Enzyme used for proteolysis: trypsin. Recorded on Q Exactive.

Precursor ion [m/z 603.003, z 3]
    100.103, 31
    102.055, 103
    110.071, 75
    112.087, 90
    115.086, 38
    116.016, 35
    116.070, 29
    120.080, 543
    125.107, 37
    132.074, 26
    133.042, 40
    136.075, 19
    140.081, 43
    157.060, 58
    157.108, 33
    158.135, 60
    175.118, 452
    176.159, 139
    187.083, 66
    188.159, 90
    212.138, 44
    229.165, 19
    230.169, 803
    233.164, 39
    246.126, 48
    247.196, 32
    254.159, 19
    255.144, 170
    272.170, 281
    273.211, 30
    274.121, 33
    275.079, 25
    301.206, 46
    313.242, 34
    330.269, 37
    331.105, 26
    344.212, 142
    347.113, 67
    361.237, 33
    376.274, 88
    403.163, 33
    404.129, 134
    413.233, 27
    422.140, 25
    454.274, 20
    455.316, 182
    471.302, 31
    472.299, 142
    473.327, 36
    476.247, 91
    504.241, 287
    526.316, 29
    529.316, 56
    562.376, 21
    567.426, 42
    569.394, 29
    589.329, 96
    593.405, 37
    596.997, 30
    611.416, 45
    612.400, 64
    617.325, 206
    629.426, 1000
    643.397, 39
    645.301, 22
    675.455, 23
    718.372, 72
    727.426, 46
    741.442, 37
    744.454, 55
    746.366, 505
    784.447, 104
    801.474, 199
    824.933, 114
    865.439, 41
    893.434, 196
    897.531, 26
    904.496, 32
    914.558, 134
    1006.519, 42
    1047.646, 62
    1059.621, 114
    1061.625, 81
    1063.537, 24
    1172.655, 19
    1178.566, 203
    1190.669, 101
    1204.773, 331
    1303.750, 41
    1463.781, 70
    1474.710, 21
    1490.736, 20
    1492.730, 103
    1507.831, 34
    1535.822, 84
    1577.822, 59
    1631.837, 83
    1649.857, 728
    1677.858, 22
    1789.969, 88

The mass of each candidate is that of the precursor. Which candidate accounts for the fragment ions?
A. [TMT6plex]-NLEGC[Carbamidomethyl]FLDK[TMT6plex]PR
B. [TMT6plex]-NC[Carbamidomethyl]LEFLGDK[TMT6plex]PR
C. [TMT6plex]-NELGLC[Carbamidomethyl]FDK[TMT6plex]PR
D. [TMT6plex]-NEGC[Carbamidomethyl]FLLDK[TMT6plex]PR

[TMT6plex]-NC[Carbamidomethyl]LEFLGDK[TMT6plex]PR, listed as B. Per candidate, the matched b and y ions number 9 for A, 19 for B, 9 for C and 9 for D.

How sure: 0.99
Fragment annotation: 102.055 Imm-E, 112.087 Imm-R-NH3, 120.080 Imm-F, 133.042 Imm-C(cam), 157.108 y1-H2O, 175.118 y1, 230.169 intact tag, 246.126 internal C[Carbamidomethyl]L-CO, 254.159 y2-H2O, 255.144 y2-NH3, 272.170 y2, 274.121 internal C[Carbamidomethyl]L, 344.212 b1, 403.163 internal C[Carbamidomethyl]LE, 455.316 internal K[TMT6plex]P, 476.247 a2, 504.241 b2, 589.329 a3, 596.997 precursor-H2O 3+, 611.416 y3-H2O, 612.400 y3-NH3, 617.325 b3, 629.426 y3, 643.397 internal LGDK[TMT6plex], 718.372 a4, 727.426 y4-NH3, 744.454 y4, 746.366 b4, 784.447 y5-NH3, 801.474 y5, 865.439 a5, 893.434 b5, 897.531 y6-NH3, 914.558 y6, 1006.519 b6, 1061.625 y7, 1063.537 b7, 1172.655 y8-H2O, 1178.566 b8, 1190.669 y8, 1303.750 y9, 1463.781 y10, 1507.831 a9, 1535.822 b9